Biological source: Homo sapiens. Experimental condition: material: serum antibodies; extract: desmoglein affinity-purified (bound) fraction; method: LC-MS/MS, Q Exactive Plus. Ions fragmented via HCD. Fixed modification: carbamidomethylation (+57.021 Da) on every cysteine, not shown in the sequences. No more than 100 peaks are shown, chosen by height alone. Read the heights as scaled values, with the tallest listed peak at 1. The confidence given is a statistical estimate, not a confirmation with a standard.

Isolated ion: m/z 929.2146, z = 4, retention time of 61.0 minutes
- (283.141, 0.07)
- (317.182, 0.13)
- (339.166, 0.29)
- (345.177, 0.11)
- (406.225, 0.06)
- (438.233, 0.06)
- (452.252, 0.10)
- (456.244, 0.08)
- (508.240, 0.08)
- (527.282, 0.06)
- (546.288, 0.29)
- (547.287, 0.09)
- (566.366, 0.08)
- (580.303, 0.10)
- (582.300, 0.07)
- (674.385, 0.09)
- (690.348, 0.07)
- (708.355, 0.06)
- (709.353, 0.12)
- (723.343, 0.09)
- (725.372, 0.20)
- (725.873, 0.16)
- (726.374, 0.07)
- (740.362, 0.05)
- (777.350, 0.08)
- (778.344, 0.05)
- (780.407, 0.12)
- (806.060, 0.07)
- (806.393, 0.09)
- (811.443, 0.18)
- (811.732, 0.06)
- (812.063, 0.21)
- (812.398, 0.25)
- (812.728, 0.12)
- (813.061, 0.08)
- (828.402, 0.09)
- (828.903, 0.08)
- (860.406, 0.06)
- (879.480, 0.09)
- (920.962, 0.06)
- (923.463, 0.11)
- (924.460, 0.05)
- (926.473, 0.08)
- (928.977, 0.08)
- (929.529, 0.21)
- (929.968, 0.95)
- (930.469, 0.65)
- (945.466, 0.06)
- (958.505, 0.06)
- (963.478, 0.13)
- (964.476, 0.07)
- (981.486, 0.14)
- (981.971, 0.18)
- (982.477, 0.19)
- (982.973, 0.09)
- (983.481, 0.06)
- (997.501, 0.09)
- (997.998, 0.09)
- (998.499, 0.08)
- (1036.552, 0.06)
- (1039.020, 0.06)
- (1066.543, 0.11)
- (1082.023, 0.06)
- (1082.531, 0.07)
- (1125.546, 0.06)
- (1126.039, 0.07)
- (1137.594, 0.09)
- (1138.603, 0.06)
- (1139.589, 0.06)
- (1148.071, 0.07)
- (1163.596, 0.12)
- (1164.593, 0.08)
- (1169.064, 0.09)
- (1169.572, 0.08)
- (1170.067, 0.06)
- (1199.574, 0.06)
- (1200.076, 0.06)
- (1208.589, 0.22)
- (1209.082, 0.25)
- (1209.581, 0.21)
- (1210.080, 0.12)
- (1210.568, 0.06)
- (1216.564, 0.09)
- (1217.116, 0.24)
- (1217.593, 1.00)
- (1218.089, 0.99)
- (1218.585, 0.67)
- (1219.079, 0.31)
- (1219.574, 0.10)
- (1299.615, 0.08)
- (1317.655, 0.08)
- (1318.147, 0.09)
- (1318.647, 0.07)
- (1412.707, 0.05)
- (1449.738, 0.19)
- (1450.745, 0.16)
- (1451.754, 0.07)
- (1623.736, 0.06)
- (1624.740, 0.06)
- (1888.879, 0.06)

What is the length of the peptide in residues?
Its length is 35 residues.

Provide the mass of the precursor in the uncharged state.
3712.829 Da = 4 × (m/z − 1.00728).

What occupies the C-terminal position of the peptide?
Lysine (K).

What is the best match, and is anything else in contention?
#1 SSGLYSLSSVVTVPSSSLGTQTYICNVN(+0.98)HKPSNTK | 0.95

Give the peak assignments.
m/z 1217.593: y22++
m/z 1218.089: y22++ M+1
m/z 1218.585: y22++ M+2
m/z 1219.079: y22++ M+3
m/z 546.288: y5
m/z 812.398: y22+++ M+1
m/z 1209.082: y22-H2O++ M+1
m/z 1208.589: y22-H2O++
m/z 1209.581: y22-H2O++ M+2
m/z 812.063: y22+++
m/z 982.477: y17++ M+1
m/z 981.971: y17++
m/z 811.443: y7
m/z 981.486: b10
m/z 317.182: a4
m/z 963.478: b10-H2O
m/z 812.728: y22+++ M+2
m/z 1163.596: b12-H2O
m/z 1210.080: y22-H2O++ M+3
m/z 345.177: b4
m/z 1318.147: y24++ M+1
m/z 982.973: y17++ M+2
m/z 1169.064: y21++
m/z 674.385: y6
m/z 547.287: y5 M+1
m/z 1317.655: y24++
m/z 926.473: y8
m/z 508.240: b5
m/z 1164.593: b12-H2O M+1
m/z 1299.615: y11
m/z 813.061: y22+++ M+3
m/z 1169.572: y21++ M+1
m/z 964.476: b10-H2O M+1
m/z 1126.039: y20++ M+1
m/z 1318.647: y24++ M+2
m/z 1082.531: y19++ M+1
m/z 690.348: b7-H2O
m/z 1139.589: y10
m/z 1170.067: y21++ M+2
m/z 983.481: y17++ M+3
m/z 1125.546: y20++
m/z 1888.879: y16-NH3
m/z 406.225: y7++
m/z 708.355: b7
m/z 1082.023: y19++
m/z 1412.707: y12

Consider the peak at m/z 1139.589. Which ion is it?
m/z 1139.589 is labelled y10, which refers to the last 10 residues (NVNHKPSNTK), charge 1+.

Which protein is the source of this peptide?
Immunoglobulin gamma-1 heavy chain (P0DOX5), residues 178 to 212; number of other genes with the same peptide: 1.